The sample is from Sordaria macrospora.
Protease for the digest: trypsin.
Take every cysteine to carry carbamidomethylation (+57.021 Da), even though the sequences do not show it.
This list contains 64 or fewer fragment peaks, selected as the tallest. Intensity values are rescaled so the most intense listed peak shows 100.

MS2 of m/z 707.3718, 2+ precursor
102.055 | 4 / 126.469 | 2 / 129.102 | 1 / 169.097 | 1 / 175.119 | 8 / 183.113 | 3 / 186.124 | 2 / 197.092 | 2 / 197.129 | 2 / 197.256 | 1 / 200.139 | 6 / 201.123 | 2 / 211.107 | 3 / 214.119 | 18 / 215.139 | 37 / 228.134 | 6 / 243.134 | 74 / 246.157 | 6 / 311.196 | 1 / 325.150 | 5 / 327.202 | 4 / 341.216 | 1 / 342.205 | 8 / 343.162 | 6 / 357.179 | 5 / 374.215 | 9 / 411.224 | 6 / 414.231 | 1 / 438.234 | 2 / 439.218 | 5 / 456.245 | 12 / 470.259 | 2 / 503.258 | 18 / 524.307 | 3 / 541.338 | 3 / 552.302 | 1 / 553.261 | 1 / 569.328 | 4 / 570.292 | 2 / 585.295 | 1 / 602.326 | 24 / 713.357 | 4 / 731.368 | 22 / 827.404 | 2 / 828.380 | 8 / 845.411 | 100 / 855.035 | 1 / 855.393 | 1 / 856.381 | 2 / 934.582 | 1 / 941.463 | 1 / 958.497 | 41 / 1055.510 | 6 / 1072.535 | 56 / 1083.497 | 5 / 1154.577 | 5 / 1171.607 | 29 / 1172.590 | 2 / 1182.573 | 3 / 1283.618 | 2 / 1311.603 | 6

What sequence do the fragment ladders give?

The precursor m/z of 707.3718 at charge 2+ translates to a neutral mass of 1412.729 Da.

Reading the y ions from the C-terminus, with water plus a proton (19.018) as the start:
y1 175.119: +156.101 = R
y2 246.157: +71.038 = A
y3 374.215: +128.058 = Q
y4 503.258: +129.043 = E
y5 602.326: +99.068 = V
y6 731.368: +129.042 = E
y7 845.411: +114.043 = N
y8 958.497: +113.086 = L/I
y9 1072.535: +114.038 = N
y10 1171.607: +99.072 = V
Interval from the last y ion to the full peptide (MH+): 242.13 = possibly E + L/I, or K + N

b ions in order from the N-terminus, measured from a proton (1.007):
b2 243.134: +242.127 = possibly E + L/I, or K + N
b3 342.205: +99.071 = V
b4 456.245: +114.040 = N
b5 569.328: +113.083 = L/I

So far the sequence reads (242.127 Da)VNLNEVEQAR, with masses in place of the unread parts. L stands for leucine or isoleucine, which have the same mass.

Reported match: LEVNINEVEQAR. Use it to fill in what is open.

242.127 = LE (calculated 242.127)
Peptide mass: 1412.726 Da (calculated).

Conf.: confident, 99%
Peak assignments:
175.119 → y1
246.157 → y2
374.215 → y3
503.258 → y4
602.326 → y5
731.368 → y6
845.411 → y7
958.497 → y8
1072.535 → y9
1171.607 → y10
243.134 → b2
342.205 → b3
456.245 → b4
569.328 → b5
585.295 → y5-NH3
713.357 → y6-H2O
357.179 → y6-H2O++
827.404 → y7-H2O
828.380 → y7-NH3
941.463 → y8-NH3
1055.510 → y9-NH3
1154.577 → y10-NH3
1283.618 → y11-NH3
438.234 → b4-H2O
439.218 → b4-NH3
552.302 → b5-NH3
215.139 → a2
541.338 → a5
186.124 → VN-CO internal
200.139 → NI-CO internal
214.119 → VN internal
228.134 → NI internal
325.150 → EVN-H2O internal
327.202 → VNI internal
343.162 → EVN internal
102.055 → imm E